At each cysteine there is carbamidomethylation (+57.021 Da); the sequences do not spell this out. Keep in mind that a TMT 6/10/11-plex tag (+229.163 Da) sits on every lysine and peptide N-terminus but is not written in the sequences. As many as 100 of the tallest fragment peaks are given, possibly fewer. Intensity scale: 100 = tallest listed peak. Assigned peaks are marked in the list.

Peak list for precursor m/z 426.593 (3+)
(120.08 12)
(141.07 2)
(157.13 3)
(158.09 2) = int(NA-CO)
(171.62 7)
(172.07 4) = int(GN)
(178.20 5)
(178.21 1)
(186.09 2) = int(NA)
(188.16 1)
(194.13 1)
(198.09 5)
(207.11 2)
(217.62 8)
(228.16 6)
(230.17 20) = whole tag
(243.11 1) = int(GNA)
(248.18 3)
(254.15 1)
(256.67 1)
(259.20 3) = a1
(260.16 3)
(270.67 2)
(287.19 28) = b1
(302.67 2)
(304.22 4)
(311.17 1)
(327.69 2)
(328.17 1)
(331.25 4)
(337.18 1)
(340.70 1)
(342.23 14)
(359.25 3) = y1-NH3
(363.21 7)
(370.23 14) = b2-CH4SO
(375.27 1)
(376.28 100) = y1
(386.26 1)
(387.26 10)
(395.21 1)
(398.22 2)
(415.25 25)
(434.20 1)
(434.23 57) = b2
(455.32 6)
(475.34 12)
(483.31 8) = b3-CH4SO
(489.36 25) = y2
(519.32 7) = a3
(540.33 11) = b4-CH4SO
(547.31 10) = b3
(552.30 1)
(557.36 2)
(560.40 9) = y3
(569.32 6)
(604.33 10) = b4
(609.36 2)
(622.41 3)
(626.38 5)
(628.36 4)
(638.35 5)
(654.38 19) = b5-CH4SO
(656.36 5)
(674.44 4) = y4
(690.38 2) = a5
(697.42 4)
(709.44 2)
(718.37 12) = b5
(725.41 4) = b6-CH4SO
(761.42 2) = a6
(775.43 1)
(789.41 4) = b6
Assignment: GM[Oxidation]LGNAIK [99%]
Mods: oxidation on M2 | Chemical formula: C50[13C]8H102N12[15N]2O15S | Share of listed intensity explained: 64% | Cleavages seen: 7 of 7 | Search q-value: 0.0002 | Order not fixed by the main ion series: none

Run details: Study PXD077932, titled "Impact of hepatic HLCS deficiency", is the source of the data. The specimen is from Mus musculus. Sample details: run type: fraction series; material: liver; genotype: Hlcs floxed; time: 24 h fasted; tmt mix: eGFP-injected control and iCre-injected Hlcs liver knockout; fraction: 7. Digestion protease: trypsin. MS/MS on Orbitrap Fusion Lumos, fragmentation by HCD.